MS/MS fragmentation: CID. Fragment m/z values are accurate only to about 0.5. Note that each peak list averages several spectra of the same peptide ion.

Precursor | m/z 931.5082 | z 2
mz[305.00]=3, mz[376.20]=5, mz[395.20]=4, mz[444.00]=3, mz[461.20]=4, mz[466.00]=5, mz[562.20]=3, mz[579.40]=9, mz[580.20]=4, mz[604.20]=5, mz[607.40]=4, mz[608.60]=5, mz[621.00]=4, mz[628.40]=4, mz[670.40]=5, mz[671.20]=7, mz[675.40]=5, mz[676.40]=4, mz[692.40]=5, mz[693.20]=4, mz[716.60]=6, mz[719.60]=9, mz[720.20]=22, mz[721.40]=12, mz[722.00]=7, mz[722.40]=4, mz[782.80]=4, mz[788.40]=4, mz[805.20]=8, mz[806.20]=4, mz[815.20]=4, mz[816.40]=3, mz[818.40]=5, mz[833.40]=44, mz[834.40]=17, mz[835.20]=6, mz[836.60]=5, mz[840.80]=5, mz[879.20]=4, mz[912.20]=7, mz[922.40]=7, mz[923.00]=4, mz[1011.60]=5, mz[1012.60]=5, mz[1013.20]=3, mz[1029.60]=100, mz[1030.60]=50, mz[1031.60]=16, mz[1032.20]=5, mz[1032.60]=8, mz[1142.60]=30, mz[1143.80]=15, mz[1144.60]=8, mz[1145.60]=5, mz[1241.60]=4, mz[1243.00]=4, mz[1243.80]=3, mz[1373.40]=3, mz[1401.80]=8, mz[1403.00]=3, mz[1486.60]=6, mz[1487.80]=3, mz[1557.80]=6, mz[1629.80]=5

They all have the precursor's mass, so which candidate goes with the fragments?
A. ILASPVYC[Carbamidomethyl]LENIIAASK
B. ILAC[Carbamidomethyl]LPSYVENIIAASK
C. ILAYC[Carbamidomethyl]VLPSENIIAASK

The peptide is ILAYC[Carbamidomethyl]VLPSENIIAASK (C).

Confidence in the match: 99%
Explained peaks: 305.00 [y3+] | 376.20 [y4+] | 1029.60 [y10+] | 1142.60 [y11+] | 1241.60 [y12+] | 1401.80 [y13+] | 818.40 [y15++] | 461.20 [b4+] | 720.20 [b6+] | 833.40 [b7+] | 1486.60 [b13+] | 1557.80 [b14+] | 1011.60 [y10-H2O+] | 1012.60 [y10-NH3+] | 805.20 [a7+] | 834.40 [b7+ isotope] | 1030.60 [y10+ isotope] | 1403.00 [y13+ isotope]